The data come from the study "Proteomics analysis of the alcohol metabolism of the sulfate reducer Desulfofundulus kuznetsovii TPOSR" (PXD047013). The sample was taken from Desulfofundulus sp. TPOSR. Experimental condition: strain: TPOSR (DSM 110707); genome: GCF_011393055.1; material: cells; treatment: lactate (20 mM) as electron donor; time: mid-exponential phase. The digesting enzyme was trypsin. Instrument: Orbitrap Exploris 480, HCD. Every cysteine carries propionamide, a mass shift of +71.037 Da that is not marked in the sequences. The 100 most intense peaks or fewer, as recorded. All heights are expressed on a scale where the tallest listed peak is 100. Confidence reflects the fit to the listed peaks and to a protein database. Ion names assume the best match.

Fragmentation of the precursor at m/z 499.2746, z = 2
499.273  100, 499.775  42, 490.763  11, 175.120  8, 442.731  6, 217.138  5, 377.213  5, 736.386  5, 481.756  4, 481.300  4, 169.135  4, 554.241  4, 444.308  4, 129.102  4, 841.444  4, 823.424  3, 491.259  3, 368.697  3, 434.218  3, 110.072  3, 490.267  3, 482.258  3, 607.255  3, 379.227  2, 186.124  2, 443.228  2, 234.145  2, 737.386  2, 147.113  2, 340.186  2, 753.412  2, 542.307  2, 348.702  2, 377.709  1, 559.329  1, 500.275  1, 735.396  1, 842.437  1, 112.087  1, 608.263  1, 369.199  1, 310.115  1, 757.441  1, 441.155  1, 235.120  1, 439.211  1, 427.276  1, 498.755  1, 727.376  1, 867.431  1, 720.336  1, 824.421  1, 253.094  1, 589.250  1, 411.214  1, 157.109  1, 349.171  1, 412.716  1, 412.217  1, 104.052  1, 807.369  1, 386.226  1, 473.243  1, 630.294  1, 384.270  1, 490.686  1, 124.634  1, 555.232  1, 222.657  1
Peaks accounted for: 175.120 y1, 444.308 y3, 559.329 y4, 348.702 y5^2, 753.412 y6, 377.213 y6^2, 442.731 y7^2, 439.211 b4, 554.241 b5, 823.424 b7, 157.109 y1-H2O, 427.276 y3-NH3, 542.307 y4-NH3, 340.186 y5-NH3^2, 735.396 y6-H2O, 736.386 y6-NH3, 368.697 y6-NH3^2, 867.431 y7-NH3, 434.218 y7-NH3^2, 217.138 a2, 490.267 prec-H2O^2, 490.763 prec-NH3^2, 499.273 prec^2, 253.094 internal HD, 310.115 internal GHD, 441.155 internal MGHD, 104.052 immonium M, 110.072 immonium H, 112.087 immonium R-NH3, 369.199 y6-NH3^2 M+1, 499.775 prec^2 M+1, 500.275 prec^2 M+2, 737.386 y6-NH3 M+1, 824.421 b7 M+1
Best candidate: LMGHDLRR
ID confidence: 0.98
Modifications: none | Elemental formula: C41H72N16O11S | Calculated monoisotopic mass: 996.5287 Da | Error: +5.9 ppm | Matched intensity: 80% | Backbone bonds with an ion: 6 of 7 | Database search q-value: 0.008 | Precursor neutral mass: 996.535 Da